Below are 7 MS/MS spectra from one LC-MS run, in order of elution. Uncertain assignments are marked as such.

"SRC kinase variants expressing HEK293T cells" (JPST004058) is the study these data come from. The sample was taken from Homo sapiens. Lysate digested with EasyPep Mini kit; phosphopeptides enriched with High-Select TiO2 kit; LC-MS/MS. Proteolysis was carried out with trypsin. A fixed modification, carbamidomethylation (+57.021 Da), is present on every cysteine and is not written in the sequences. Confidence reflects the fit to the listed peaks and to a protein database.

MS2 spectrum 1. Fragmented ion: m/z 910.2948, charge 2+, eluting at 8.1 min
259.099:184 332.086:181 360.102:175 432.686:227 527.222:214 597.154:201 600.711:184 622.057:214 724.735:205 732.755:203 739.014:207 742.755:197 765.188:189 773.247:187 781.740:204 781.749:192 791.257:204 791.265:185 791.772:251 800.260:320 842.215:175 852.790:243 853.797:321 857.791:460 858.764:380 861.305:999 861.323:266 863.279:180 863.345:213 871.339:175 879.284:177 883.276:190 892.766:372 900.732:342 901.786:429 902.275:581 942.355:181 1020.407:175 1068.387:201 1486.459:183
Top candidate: EEGEDDRDS[Phospho]ANGEDDS, probability 50%; other, probability 50%
Identified fragments:
- 742.755: b13^2
- 800.260: b14^2
- 1486.459: y13-H2O
- 791.257: b14-H2O^2
- 861.305: p-H3PO4^2
- 901.786: p-NH3^2
- 360.102: int EDD

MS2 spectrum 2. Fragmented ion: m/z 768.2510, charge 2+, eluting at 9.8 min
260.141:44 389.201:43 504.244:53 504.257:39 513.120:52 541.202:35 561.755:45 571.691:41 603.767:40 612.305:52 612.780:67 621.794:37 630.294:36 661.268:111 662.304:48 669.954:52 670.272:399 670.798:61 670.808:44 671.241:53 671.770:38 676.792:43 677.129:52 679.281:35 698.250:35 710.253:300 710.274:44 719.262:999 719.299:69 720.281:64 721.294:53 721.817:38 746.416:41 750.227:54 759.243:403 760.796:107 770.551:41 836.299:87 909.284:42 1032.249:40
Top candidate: ERS[Phospho]SSAS[Phospho]S[Phospho]PEMK, probability 20%; ERSS[Phospho]SAS[Phospho]S[Phospho]PEMK, probability 15%; ERSSS[Phospho]AS[Phospho]S[Phospho]PEMK, probability 10%; other, probability 55%
Identified fragments, assuming the first:
- 504.244: y4
- 671.241: y5
- 909.284: y7
- 698.250: b6
- 1032.249: b8
- 260.141: y2-H2O
- 719.262: p-H3PO4^2
- 759.243: p-H2O^2

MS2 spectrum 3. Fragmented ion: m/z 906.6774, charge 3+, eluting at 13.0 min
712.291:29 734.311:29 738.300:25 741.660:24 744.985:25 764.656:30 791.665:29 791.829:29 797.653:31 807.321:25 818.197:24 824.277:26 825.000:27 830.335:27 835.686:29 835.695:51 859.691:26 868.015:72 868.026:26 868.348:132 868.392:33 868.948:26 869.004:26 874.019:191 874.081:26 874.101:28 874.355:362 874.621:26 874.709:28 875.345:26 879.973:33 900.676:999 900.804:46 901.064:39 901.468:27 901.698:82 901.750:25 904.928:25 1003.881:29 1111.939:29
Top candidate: unidentified

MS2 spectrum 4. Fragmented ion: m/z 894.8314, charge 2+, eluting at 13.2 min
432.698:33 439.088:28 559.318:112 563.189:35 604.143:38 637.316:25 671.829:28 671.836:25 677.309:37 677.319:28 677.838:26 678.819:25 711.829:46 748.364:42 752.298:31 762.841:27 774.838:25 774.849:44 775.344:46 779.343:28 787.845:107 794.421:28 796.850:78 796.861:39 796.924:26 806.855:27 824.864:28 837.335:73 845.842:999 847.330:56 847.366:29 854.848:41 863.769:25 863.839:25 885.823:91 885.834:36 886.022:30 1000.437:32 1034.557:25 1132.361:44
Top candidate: S[Phospho]TS[Phospho]PAGQHHS[Phospho]PISSR, probability 40%; ST[Phospho]S[Phospho]PAGQHHS[Phospho]PISSR, probability 25%; S[Phospho]T[Phospho]SPAGQHHS[Phospho]PISSR, probability 20%; other, probability 15%
Identified fragments, assuming the first:
- 559.318: y5
- 1000.437: y8
- 677.309: y12^2
- 604.143: b5
- 711.829: y13-H3PO4^2
- 752.298: y13-NH3^2
- 563.189: b6-H3PO4
- 1132.361: b10-H3PO4
- 845.842: p-H3PO4^2
- 885.823: p-H2O^2

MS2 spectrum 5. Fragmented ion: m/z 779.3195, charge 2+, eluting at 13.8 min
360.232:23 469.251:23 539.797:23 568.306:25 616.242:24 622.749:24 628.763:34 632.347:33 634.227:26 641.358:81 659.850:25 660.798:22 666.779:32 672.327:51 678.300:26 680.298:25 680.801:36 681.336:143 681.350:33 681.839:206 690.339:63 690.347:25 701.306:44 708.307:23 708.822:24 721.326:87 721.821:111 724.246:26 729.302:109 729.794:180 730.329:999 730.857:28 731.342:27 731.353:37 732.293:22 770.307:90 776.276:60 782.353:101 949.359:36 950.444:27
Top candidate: S[Phospho]RVSVS[Phospho]PGRTS[Phospho]GK, probability 40%; SRVS[Phospho]VS[Phospho]PGRTS[Phospho]GK, probability 15%; S[Phospho]RVSVS[Phospho]PGRT[Phospho]SGK, probability 15%; SRVS[Phospho]VS[Phospho]PGRT[Phospho]SGK, probability 5%; other, probability 25%
Identified fragments, assuming the first:
- 782.353: y7
- 949.359: y8
- 776.276: b6
- 950.444: y9-H3PO4
- 678.300: b6-H3PO4
- 628.763: b11-H3PO4^2
- 730.329: p-H3PO4^2
- 770.307: p-H2O^2

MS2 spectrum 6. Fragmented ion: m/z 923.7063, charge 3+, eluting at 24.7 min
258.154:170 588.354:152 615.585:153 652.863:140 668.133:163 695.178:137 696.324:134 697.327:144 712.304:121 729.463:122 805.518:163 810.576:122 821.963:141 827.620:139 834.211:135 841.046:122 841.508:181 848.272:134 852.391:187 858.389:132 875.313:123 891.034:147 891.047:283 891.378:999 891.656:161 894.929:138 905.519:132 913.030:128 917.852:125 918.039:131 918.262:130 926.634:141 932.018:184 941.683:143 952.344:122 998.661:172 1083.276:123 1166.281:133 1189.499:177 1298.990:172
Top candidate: unknown

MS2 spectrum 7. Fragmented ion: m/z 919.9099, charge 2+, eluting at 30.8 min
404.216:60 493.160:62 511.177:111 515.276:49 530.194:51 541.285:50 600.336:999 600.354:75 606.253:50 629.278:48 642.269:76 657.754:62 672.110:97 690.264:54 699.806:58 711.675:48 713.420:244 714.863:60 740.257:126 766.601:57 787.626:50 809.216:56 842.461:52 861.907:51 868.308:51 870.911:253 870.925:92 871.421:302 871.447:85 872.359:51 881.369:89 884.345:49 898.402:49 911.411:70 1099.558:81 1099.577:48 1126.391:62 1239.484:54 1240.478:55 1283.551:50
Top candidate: ESNS[Phospho]EIEQEIPVEQK, probability 50%; ES[Phospho]NSEIEQEIPVEQK, probability 35%; other, probability 15%
Identified fragments, assuming the first:
- 404.216: y3
- 600.336: y5
- 713.420: y6
- 842.461: y7
- 1099.558: y9
- 740.257: b6
- 1126.391: b9
- 1239.484: b10
- 541.285: y9-H2O^2
- 642.269: b6-H3PO4
- 870.911: p-H3PO4^2
- 911.411: p-NH3^2
- 1240.478: b10 M+1